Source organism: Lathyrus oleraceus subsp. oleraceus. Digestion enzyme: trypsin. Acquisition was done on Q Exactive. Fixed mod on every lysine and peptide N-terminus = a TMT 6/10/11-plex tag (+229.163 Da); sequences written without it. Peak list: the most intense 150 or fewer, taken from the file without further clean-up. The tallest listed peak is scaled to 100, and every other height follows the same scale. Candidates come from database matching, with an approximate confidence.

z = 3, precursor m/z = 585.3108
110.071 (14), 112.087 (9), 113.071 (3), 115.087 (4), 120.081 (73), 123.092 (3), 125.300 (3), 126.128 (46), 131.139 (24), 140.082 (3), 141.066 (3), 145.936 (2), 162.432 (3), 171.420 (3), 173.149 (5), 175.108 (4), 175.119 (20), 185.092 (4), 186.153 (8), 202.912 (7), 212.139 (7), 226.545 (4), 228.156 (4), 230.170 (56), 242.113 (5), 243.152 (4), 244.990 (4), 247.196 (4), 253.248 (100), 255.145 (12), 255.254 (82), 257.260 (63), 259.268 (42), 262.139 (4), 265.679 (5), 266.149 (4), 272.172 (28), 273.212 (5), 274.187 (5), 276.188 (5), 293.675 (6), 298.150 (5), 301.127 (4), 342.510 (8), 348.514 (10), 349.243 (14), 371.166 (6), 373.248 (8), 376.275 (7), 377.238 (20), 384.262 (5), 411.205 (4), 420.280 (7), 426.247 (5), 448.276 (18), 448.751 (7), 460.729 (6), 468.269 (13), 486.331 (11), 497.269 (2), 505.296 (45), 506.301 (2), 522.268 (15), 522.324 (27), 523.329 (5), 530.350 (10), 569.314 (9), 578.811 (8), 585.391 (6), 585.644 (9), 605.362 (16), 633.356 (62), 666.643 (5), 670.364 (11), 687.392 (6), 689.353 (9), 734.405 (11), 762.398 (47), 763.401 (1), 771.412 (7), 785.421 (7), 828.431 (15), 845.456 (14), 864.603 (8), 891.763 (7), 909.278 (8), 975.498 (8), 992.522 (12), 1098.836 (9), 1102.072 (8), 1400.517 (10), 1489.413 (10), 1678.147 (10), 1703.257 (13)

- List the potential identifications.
  FAGQEFGTTTGRPR
Conf.: 0.99
Competing matches: n/a

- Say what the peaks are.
  * 175.119 = y1
* 272.172 = y2
* 243.152 = y4²⁺
* 293.675 = y5²⁺
* 687.392 = y6
* 845.456 = y8
* 992.522 = y9
* 689.353 = y13²⁺
* 377.238 = b1
* 448.276 = b2
* 505.296 = b3
* 633.356 = b4
* 762.398 = b5
* 255.145 = y2-NH3
* 468.269 = y4-NH3
* 569.314 = y5-NH3
* 670.364 = y6-NH3
* 771.412 = y7-NH3
* 828.431 = y8-NH3
* 975.498 = y9-NH3
* 349.243 = a1
* 420.280 = a2
* 605.362 = a4
* 734.405 = a5
* 112.087 = immonium R-NH3
* 120.081 = immonium F
* 230.170 = tag ion
* 126.128 = tag reporter
* 131.139 = tag reporter
* 506.301 = b3 iso1
* 763.401 = b5 iso1

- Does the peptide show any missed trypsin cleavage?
  No missed sites.

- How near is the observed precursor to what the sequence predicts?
  With a calculated m/z of 585.3110, the error comes to -0.3 ppm.